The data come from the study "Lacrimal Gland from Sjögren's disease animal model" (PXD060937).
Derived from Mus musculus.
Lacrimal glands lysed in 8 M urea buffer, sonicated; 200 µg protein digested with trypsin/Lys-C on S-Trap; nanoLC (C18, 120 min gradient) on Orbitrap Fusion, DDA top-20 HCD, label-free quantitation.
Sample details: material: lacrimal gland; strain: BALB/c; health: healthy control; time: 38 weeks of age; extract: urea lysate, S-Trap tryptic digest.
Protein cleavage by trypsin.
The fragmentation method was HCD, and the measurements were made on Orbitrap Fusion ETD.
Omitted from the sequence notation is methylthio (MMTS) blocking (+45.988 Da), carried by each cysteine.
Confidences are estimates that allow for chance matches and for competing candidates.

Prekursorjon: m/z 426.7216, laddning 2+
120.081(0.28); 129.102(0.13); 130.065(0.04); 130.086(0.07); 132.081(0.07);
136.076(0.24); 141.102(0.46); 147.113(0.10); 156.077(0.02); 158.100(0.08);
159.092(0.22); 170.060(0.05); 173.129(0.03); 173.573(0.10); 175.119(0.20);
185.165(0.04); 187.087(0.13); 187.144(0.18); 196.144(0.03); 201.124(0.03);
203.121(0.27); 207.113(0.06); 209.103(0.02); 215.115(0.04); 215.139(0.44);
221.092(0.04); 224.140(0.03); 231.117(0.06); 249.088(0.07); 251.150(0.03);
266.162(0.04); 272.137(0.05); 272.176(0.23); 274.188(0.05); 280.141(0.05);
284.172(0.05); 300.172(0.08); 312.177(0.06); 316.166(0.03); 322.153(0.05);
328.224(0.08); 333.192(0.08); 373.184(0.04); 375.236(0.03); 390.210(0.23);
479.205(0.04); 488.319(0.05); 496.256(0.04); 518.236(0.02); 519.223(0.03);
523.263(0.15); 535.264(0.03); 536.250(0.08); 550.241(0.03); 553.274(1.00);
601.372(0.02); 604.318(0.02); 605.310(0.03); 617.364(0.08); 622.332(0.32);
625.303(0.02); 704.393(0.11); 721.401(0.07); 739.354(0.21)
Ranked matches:
* LWYGTGR (prob. 98%)
Formula: C40H57N11O10
Calculated monoisotopic mass: 851.4290 Da
Share of listed intensity explained: 38%
Source protein: Carbohydrate sulfotransferase 1 (Chst1, Q9EQC0)
Residues: 256-262
Species: Mus musculus
Order not shown by the fragments: T5-G6
What each peak is:
mz,ion
553.274,y5
136.076,immonium Y
390.210,y4
272.176,a2
159.092,immonium W
739.354,y6
175.119,y1
300.172,b2
333.192,y3
536.250,y5-NH3
215.115,y2-NH3
373.184,y4-NH3
535.264,y5-H2O
316.166,y3-NH3